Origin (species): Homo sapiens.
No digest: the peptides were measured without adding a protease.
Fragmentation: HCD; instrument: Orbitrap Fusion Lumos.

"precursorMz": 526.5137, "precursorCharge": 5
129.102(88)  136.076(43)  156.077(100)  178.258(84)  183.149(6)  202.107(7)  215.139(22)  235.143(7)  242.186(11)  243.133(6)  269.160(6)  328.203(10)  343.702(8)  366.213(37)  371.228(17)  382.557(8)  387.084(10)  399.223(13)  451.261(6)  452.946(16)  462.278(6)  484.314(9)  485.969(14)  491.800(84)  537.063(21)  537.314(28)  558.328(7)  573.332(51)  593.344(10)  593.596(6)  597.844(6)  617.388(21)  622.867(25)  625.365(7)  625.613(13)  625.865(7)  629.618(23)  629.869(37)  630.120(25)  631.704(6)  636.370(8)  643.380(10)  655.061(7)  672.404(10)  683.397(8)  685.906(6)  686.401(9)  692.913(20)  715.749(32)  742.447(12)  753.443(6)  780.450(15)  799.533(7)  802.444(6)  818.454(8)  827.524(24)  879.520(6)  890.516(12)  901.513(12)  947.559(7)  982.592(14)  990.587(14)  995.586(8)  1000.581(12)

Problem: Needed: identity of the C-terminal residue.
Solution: Histidine (H)

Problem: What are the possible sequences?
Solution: IKELPGVKKYEVVYPIRLHPLH, 0.99

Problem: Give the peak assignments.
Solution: 136.076 = imm(Y), 156.077 = y1, 215.139 = internal EL-CO, 242.186 = b2, 243.133 = internal EL, 269.160 = y2, 328.203 = y8+++, 366.213 = y3, 371.228 = b3, 382.557 = y9+++, 462.278 = b12+++, 484.314 = b4, 491.800 = y8++, 573.332 = y9++, 617.388 = internal PIRLH, 622.867 = y10++, 643.380 = b11++, 672.404 = y11++, 683.397 = y17+++, 692.913 = b12++, 715.749 = y18+++, 742.447 = b13++, 753.443 = y19+++, 818.454 = y13++, 982.592 = y8